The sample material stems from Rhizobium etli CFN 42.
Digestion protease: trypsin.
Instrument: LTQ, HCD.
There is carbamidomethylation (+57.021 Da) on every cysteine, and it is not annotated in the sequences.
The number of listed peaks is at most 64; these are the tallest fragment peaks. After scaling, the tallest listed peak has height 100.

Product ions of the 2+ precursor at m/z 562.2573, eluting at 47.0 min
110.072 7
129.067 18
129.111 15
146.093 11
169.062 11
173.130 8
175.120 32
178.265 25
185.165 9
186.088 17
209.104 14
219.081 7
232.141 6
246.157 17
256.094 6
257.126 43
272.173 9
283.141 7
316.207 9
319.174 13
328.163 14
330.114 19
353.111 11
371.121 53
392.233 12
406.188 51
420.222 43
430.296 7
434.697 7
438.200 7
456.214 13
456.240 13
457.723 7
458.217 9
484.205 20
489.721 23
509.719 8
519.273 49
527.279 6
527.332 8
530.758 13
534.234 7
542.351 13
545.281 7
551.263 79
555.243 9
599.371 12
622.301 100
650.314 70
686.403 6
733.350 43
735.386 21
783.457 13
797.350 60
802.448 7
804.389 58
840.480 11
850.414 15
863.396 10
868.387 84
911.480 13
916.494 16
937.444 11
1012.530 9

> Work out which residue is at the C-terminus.
Arginine (R).

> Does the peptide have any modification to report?
Yes. The peptide carries the following: deamidation on N4.

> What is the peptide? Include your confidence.
EGSN[+0.9840]LAMTSGR
ID confidence: 99%

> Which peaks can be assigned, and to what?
{"y1": 175.120, "y2": 232.141, "y3": 319.174, "y4": 420.222, "y5": 551.263, "y6": 622.301, "y7": 735.386, "y8": 850.414, "y9": 937.444, "y5-NH3": 534.234, "b2-H2O": 169.062, "b3-H2O": 256.094, "b4-H2O": 371.121, "b5-H2O": 484.205, "b6-H2O": 555.243}

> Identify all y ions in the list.
y1, y2, y3, y4, y5, y6, y7, y8 and y9.